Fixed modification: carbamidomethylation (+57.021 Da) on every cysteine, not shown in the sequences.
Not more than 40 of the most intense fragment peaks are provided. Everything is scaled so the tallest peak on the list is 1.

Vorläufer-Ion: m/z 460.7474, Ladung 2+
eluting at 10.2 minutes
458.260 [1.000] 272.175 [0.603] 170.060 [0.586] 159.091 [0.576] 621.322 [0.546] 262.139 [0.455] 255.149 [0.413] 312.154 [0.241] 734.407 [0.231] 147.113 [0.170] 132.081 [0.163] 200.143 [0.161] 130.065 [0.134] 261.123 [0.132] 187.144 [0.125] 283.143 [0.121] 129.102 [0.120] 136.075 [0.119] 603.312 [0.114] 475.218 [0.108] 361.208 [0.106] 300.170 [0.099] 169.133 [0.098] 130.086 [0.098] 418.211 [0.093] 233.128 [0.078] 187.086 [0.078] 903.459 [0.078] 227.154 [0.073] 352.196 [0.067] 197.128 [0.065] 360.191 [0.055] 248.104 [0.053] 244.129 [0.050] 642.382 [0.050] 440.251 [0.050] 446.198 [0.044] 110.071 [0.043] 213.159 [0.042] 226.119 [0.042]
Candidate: WLYPVDK
Confidence in the match: almost certain
Modified residues: none | Calculated mass: 919.4804 Da | Intensity explained: 68% | Cleavages seen: 6 of 6 | Order not fixed by the main ion series: none
Annotated peaks: 129.102 -> y1-H2O; 130.086 -> y1-NH3; 136.075 -> imm(Y); 147.113 -> y1; 159.091 -> imm(W); 169.133 -> int PV-CO; 197.128 -> int PV; 233.128 -> int YP-CO; 244.129 -> y2-H2O; 261.123 -> int YP; 262.139 -> y2; 272.175 -> a2; 300.170 -> b2; 312.154 -> int PVD; 360.191 -> int YPV; 361.208 -> y3; 440.251 -> y4-H2O; 458.260 -> y4; 475.218 -> int YPVD; 603.312 -> y5-H2O; 621.322 -> y5; 734.407 -> y6

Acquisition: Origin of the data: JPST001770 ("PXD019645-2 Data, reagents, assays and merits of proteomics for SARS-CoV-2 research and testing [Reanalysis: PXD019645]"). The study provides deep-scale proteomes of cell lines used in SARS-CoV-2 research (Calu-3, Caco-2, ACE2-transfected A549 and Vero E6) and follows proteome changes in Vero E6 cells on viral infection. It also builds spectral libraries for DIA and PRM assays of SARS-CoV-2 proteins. The peptides come from proteins digested with trypsin. Which instrument? Orbitrap Fusion Lumos.